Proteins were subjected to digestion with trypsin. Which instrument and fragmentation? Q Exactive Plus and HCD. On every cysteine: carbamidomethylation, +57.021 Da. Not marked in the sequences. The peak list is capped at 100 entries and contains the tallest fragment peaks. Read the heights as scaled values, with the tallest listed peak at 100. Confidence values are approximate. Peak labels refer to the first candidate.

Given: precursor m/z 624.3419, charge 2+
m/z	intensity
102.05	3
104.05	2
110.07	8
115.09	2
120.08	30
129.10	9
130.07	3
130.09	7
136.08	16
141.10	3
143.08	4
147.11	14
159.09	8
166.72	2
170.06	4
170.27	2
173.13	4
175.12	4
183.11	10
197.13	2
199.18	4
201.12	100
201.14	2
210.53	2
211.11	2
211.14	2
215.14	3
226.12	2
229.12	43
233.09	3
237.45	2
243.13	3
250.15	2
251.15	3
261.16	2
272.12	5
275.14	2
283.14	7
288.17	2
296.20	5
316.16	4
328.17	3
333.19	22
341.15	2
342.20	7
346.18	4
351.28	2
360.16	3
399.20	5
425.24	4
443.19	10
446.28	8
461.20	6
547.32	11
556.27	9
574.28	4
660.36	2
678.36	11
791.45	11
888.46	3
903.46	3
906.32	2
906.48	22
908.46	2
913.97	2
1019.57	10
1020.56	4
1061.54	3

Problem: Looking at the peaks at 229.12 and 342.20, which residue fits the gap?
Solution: For a gap of 113.08, the match is leucine or isoleucine (L/I), with residue mass 113.08.

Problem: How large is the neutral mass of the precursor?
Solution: The m/z less the proton mass (1.00728), all multiplied by 2, is 1246.669 Da.

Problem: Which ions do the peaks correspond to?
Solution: Imm-M (104.05), y1-H2O (129.10), y1-NH3 (130.09), y1 (147.11), Imm-W (159.09), int. TL-H2O (197.13), a2 (201.12), b2-H2O (211.11), int. TL (215.14), b2 (229.12), int. MT (233.09), y2-NH3 (316.16), int. LMT-H2O (328.17), y2 (333.19), b3 (342.20), int. LMT (346.18), int. DLM (360.16), y3 (446.28), int. DLMT (461.20), y4 (547.32), y5 (678.36), y6 (791.45), y7-H2O (888.46), y7 (906.48), y8 (1019.57)

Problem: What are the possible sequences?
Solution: DLIDLMTLWK
Posterior probability: 99%

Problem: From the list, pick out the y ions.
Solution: y1, y2, y3, y4, y5, y6, y7 and y8.

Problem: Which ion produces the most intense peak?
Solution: m/z 201.12: a2, the first 2 residues (DL), charge 1+, minus CO.

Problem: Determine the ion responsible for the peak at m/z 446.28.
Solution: You are looking at y3 at m/z 446.28, which corresponds to the last 3 residues (LWK), charge 1+.

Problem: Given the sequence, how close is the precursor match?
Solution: That is an error of +4.9 ppm, since the calculated m/z is 624.3388.